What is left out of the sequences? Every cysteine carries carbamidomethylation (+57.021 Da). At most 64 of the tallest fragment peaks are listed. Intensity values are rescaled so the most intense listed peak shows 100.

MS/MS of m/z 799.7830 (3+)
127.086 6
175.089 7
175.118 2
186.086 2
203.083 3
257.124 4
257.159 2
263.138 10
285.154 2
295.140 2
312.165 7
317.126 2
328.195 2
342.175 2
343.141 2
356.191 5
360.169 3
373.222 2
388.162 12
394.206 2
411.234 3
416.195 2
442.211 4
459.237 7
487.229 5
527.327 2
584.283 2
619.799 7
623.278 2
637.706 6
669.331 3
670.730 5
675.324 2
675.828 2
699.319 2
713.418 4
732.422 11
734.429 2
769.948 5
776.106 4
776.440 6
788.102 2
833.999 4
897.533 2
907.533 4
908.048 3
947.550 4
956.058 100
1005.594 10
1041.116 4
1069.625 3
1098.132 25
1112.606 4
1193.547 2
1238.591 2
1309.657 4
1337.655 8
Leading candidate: AMGGAVPFKAALTERLALIQPSR
ID confidence: high, 99%
Other possibilities: -
Modifications: none; Formula: C107H181N31O29S; Precursor error: -3.8 ppm; Bonds covered: 13 of 22; Protein's organism: Homo sapiens; Stretches of unproven order: A11-E14, R15-A17, L18-S22
Matched peaks: 175.089 (a2), 175.118 (y1), 186.086 (int(GGA)), 203.083 (b2), 285.154 (int(GGAV)), 317.126 (b4), 342.175 (y3-NH3), 360.169 (a5), 373.222 (int(PFK)), 388.162 (b5), 459.237 (a6), 487.229 (b6), 527.327 (y9++), 584.283 (b7), 713.418 (y6), 732.422 (y21+++), 734.429 (y13++), 769.948 (y14++), 776.106 (y22+++), 776.440 (y22+++ M+1), 833.999 (y15++), 907.533 (y16++), 947.550 (y17-NH3++), 1005.594 (y18++), 1041.116 (y19++), 1069.625 (y20++), 1098.132 (y21++)

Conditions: The sample derives from Homo sapiens. Proteins were cut into peptides with trypsin. These are HCD spectra.